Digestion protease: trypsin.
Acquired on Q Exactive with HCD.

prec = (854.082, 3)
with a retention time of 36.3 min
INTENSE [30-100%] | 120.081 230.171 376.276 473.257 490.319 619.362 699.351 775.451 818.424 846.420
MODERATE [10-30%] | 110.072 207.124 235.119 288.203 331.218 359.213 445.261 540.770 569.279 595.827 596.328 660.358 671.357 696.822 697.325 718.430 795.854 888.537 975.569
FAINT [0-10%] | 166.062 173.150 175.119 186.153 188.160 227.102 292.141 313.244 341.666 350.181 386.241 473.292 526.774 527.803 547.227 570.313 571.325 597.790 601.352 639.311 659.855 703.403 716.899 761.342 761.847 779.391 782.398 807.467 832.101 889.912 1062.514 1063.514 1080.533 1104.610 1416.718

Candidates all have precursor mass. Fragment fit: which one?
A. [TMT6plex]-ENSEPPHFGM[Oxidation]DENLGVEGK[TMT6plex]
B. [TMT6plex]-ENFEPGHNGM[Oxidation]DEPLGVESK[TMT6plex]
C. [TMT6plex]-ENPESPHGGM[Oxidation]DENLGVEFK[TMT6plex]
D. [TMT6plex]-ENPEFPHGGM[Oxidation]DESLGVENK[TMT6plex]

(D)
Per candidate, the matched b and y ions number 4 for A, 4 for B, 5 for C and 17 for D.

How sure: 0.99
Identified fragments: b4 = 699.351; b5 = 846.420; tag ion = 230.171; b2 = 473.257; y5 = 775.451; y2 = 490.319; y3 = 619.362; F immonium = 120.081; a5 = 818.424; y1 = 376.276; internal PH-CO = 207.124; internal PH = 235.119; H immonium = 110.072; b1 = 359.213; a4 = 671.357; y7 = 975.569; y6 = 888.537; b7(2+) = 540.770; a1 = 331.218; a2 = 445.261; b8(2+) = 569.279; y4 = 718.430; b9(2+) = 597.790; y2-NH3 = 473.292; y12-CH4SO = 1416.718; b7 = 1080.533; b7-NH3 = 1063.514; b7-H2O = 1062.514; y8 = 1104.610; b3 = 570.313; y3-H2O = 601.352; internal PE = 227.102; internal PHG = 292.141